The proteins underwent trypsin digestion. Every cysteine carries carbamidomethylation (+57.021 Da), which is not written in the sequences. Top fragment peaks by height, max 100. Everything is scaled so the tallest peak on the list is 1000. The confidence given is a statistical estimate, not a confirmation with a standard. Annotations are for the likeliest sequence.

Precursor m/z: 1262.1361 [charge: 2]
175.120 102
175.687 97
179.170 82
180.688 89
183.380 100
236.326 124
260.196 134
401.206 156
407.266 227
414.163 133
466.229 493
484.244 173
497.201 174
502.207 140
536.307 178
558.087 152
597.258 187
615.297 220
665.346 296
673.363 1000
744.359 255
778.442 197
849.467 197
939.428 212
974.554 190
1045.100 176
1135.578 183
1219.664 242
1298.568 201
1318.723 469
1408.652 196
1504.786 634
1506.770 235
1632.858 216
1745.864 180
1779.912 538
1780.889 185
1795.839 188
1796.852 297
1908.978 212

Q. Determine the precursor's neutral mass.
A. It comes to 2522.258 Da, via (m/z − 1.00728) × 2.

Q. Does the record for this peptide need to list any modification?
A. No, nothing to report.

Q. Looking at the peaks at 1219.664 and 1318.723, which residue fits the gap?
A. The residue matching the gap of 99.059 is valine (V), residue mass 99.068.

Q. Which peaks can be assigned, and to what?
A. y13+ 1504.786 | y15+ 1779.912 | y11+ 1318.723 | y5+ 665.346 | b7+ 744.359 | y10+ 1219.664 | y3+ 407.266 | y14+ 1632.858 | y6+ 778.442 | y7+ 849.467 | b16+ 1745.864 | y4+ 536.307 | b4+ 401.206 | y2+ 260.196

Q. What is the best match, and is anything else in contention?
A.
* AELSSQQFQGEVQELAIEEFLK - confident